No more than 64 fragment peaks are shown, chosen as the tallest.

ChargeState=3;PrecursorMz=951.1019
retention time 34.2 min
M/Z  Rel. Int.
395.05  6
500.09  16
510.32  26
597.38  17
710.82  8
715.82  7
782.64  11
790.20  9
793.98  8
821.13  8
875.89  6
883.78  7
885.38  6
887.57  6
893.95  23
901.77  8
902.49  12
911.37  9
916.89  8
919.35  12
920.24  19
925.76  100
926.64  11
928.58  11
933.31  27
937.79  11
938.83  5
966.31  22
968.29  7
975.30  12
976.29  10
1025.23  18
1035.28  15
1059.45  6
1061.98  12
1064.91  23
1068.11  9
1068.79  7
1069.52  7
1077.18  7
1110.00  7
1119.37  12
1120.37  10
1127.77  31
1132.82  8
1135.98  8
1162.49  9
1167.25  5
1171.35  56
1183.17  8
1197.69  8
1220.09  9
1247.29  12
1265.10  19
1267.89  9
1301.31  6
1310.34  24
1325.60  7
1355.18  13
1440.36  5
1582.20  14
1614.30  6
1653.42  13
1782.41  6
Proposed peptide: AVEAESESVYSITDTAETGSNLSDYRG (firm, 99%)
PTMs: none
Calculated mass: 2850.2679 Da
Mass error: +5.6 ppm
Bond coverage: 13 of 26
From protein: DNA-directed RNA polymerase subunit beta' (rpoC, A0A2T5IJC0)
Protein's organism: Trichococcus patagoniensis
Neutral mass: 2850.284 Da
Order not shown by the fragments: A1-E5, S11-I12, T13-E17, S20-L22, Y25-G27
Identified fragments:
* 1171.35 = b23++
* 1127.77 = b22++
* 933.31 = b18-H2O++
* 510.32 = y4
* 893.95 = y17++
* 1025.23 = y19++
* 597.38 = y5
* 500.09 = b5
* 902.49 = b9
* 975.30 = y18++
* 911.37 = y8
* 1220.09 = b24-H2O++
* 1162.49 = b23-H2O++
* 793.98 = y15++
* 1132.82 = y21++
* 1068.79 = y20++
* 968.29 = y9
* 1069.52 = y10
* 395.05 = y3
* 1059.45 = y20-H2O++

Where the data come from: Sample source (organism): Trichococcus patagoniensis. Recorded for this sample: strain: DSM 18806T; material: cells; treatment: growth at 30 °C; extract: French press lysate, in-gel tryptic digest; fraction: gel slice d. The proteins had been digested by trypsin. How were the spectra acquired? On LTQ Orbitrap, using CID. Fragment m/z values are accurate only to about 0.5.